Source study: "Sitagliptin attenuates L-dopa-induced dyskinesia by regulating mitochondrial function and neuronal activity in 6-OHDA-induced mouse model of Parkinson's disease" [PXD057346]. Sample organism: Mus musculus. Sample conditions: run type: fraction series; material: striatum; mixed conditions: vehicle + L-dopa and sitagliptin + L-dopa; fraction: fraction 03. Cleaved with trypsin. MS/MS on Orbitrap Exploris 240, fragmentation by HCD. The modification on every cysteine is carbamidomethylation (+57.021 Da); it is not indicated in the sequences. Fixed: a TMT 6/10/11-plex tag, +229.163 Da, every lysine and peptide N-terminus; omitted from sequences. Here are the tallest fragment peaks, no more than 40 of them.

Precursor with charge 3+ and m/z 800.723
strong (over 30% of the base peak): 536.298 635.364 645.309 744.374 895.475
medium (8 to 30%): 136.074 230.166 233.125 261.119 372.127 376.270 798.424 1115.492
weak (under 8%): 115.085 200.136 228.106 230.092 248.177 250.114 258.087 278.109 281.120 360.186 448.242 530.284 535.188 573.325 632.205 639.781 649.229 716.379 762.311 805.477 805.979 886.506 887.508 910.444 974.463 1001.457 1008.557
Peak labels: y1 +K 376.270 | y2 +C 536.298 | y3 +V 635.364 | y4 +Y 798.424 | y5 +P 895.475 | y5^2+ 448.242 | y6 +L 1008.557 | b2 +WN 530.284 | b3 +D 645.309 | b4 +V 744.374 | b6 +PC 1001.457 | b7 +N 1115.492 | a4 716.379 | int(PC-CO) 230.092 | int(PY-CO) 233.125 | int(NY-CO) 250.114 | int(PC) 258.087 | int(PY) 261.119 | int(NY) 278.109 | int(PYV) 360.186 | int(PCN) 372.127 | int(PCNY) 535.188 | int(PCNYN) 649.229 | int(PCNYNL) 762.311 | imm. Y 136.074 | tag ion 230.166
Match: WNDVPCNYNLPYVCK 0.99
Formula: C103[13C]8H164N24[15N]2O29S2 | Matched intensity: 90% | Bond coverage: 11 of 14 | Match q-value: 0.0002 | Protein match: Neurocan core protein (Ncan, P55066) | Location: 1147-1161 | Organism: Mus musculus | Neutral mass: 2399.147 Da